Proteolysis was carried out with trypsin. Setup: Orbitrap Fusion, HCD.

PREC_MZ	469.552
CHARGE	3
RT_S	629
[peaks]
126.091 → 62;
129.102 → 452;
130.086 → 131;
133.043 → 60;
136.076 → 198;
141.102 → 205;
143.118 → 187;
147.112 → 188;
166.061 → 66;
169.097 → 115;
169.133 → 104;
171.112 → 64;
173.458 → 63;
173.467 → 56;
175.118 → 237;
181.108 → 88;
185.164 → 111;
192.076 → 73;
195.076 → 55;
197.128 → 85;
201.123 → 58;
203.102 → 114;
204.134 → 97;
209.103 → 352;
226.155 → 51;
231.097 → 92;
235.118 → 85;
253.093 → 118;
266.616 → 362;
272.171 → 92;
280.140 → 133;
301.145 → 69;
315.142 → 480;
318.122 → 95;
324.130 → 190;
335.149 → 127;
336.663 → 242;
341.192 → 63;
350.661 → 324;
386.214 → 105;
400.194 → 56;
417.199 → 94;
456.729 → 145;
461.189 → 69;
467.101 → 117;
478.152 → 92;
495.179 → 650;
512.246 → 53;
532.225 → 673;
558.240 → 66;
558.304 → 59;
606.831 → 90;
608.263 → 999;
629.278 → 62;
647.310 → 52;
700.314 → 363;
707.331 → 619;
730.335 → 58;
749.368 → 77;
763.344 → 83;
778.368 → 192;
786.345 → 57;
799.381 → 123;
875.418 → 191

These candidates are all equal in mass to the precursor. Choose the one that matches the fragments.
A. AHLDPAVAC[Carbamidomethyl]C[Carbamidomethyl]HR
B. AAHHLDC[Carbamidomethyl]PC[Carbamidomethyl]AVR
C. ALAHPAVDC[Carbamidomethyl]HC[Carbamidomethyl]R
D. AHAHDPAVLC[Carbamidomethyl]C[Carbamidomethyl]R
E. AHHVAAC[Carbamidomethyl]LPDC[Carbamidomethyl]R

Answer: D
Tally of matched b and y ions: 2 for A, 4 for B, 2 for C, 18 for D and 3 for E.

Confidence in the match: 0.99
Ions assigned: 133.043 (Imm-C(cam)); 141.102 (internal PA-28); 143.118 (internal AV-28); 169.097 (internal PA); 171.112 (internal AV); 175.118 (y1); 181.108 (a2); 209.103 (b2); 253.093 (internal HD); 266.616 (b5^2); 280.140 (b3); 315.142 (b6^2); 318.122 (y2-17); 324.130 (internal AHD); 335.149 (y2); 350.661 (b7^2); 400.194 (b8^2); 417.199 (b4); 461.189 (internal HAHD); 478.152 (y3-17); 495.179 (y3); 532.225 (b5); 608.263 (y4); 629.278 (b6); 700.314 (b7); 707.331 (y5); 778.368 (y6); 799.381 (b8); 875.418 (y7)